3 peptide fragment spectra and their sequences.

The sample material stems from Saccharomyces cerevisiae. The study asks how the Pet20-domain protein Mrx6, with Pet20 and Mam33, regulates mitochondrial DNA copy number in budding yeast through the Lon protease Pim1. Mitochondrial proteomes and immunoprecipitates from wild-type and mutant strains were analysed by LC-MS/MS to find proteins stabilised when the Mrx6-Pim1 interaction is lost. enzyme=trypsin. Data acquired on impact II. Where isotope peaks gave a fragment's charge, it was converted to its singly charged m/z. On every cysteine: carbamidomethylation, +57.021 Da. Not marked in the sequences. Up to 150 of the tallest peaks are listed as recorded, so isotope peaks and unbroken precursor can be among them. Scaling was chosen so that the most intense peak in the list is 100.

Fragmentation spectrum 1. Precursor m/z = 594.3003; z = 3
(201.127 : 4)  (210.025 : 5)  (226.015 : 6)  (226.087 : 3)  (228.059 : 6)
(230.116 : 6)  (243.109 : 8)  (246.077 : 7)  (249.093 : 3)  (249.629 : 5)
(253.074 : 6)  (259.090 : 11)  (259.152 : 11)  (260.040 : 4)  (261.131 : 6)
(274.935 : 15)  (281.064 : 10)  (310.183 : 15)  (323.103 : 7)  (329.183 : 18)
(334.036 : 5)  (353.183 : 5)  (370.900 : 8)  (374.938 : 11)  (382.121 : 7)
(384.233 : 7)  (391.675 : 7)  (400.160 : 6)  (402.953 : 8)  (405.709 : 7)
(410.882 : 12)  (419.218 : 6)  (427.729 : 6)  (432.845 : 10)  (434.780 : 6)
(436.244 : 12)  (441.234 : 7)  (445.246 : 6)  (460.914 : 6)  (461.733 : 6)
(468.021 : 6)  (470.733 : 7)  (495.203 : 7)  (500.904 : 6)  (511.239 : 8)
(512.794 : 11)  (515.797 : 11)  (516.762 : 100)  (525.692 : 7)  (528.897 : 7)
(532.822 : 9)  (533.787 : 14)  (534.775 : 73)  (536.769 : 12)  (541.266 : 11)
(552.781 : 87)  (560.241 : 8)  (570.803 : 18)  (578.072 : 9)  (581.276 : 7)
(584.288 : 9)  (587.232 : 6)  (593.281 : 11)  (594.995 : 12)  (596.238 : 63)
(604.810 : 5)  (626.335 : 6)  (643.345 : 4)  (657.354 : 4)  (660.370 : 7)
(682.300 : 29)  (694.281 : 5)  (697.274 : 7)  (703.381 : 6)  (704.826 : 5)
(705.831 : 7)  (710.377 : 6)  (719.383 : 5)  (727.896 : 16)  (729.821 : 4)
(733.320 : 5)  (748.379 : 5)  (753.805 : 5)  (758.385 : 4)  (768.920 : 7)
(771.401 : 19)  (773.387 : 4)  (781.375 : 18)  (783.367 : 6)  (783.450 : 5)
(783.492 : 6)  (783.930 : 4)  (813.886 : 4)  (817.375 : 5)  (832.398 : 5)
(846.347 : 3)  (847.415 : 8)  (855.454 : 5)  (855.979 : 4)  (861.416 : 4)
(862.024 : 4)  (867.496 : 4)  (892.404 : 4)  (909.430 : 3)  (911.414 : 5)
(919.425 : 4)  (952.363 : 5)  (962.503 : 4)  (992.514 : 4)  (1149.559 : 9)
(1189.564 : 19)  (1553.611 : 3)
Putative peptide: RLNTTGQTQVYNEEK (90%)
Precursor mass error: +2.2 ppm
Peaks accounted for: {"384.233": "b3", "427.729": "b8-H2O²⁺", "626.335": "b6-NH3", "643.345": "b6", "682.300": "y5", "771.401": "b7", "781.375": "y6", "892.404": "y7-NH3", "909.430": "y7"}

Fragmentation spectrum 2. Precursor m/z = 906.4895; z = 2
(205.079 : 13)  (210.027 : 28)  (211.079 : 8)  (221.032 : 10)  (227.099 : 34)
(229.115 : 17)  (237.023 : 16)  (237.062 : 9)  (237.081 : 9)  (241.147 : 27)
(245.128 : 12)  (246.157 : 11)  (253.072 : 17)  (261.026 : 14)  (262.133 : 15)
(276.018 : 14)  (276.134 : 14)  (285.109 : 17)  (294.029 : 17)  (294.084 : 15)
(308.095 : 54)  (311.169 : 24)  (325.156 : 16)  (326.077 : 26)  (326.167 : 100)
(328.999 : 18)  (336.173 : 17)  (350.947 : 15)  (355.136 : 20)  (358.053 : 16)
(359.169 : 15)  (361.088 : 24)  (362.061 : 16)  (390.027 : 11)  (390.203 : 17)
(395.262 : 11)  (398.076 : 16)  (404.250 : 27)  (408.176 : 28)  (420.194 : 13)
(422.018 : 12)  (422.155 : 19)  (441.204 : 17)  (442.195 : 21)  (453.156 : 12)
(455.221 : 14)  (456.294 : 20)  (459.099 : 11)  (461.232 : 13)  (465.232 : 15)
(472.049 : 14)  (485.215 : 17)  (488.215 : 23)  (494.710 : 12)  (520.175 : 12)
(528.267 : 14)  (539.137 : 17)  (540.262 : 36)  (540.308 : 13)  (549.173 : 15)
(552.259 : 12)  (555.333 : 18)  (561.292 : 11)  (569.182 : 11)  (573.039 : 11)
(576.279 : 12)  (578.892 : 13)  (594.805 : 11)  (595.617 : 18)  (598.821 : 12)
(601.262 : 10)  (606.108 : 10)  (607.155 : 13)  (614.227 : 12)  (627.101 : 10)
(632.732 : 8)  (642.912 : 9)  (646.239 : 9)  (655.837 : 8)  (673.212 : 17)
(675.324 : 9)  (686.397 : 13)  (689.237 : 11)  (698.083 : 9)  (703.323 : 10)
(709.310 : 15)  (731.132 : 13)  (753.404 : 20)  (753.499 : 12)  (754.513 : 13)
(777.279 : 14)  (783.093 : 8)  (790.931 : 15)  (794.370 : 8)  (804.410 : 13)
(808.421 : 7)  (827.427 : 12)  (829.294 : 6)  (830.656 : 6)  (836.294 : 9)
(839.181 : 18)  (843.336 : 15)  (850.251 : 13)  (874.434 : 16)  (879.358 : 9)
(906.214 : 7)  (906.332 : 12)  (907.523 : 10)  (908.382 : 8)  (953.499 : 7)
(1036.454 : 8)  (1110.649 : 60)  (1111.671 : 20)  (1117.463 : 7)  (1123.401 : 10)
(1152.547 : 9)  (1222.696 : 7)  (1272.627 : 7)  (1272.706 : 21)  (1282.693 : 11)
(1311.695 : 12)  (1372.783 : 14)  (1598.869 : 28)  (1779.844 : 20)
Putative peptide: DVPEVYPQMLALPIAR (90%)
Precursor mass error: -0.4 ppm
Peaks accounted for: {"246.157": "y2", "441.204": "b4", "456.294": "y4", "540.262": "b5", "555.333": "y10²⁺", "686.397": "y12²⁺", "703.323": "b6", "753.499": "y7", "790.931": "y14-NH3²⁺", "1272.706": "y11"}

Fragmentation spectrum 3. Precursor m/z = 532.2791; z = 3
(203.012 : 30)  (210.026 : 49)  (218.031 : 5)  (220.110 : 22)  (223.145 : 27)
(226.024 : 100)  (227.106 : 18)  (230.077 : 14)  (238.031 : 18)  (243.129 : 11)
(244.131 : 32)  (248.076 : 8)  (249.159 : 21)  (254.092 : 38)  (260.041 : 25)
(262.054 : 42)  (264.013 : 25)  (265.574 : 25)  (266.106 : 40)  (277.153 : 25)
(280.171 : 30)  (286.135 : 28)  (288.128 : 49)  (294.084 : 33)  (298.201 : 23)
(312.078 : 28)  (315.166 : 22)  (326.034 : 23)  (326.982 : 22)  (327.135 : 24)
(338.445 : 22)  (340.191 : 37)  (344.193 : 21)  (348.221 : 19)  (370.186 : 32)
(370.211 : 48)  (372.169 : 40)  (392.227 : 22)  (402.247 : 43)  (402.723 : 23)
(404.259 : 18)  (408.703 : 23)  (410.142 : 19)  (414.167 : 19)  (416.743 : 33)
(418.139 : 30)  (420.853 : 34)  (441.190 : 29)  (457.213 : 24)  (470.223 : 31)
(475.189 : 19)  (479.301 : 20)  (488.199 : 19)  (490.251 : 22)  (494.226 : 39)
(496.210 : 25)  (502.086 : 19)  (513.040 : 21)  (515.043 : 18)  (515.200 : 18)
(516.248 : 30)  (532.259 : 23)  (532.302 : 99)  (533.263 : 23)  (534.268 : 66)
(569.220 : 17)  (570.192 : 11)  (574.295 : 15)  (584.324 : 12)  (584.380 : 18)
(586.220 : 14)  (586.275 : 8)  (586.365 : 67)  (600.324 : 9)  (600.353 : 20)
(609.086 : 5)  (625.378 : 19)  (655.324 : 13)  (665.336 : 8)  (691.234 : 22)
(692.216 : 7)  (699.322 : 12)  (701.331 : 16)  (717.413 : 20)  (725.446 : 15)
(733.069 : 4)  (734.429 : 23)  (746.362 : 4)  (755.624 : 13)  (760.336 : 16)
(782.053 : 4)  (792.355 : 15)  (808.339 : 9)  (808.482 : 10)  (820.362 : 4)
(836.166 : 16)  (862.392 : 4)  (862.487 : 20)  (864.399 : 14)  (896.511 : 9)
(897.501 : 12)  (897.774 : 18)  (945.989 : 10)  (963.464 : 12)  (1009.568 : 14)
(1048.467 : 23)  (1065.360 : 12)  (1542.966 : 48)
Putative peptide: TSDNPALYFALLNR (90%)
Precursor mass error: +0.2 ppm
Peaks accounted for: {"402.247": "y3", "515.200": "b5", "569.220": "b6-NH3", "586.365": "y5", "699.322": "b7", "862.392": "b8", "896.511": "y7", "1009.568": "y8"}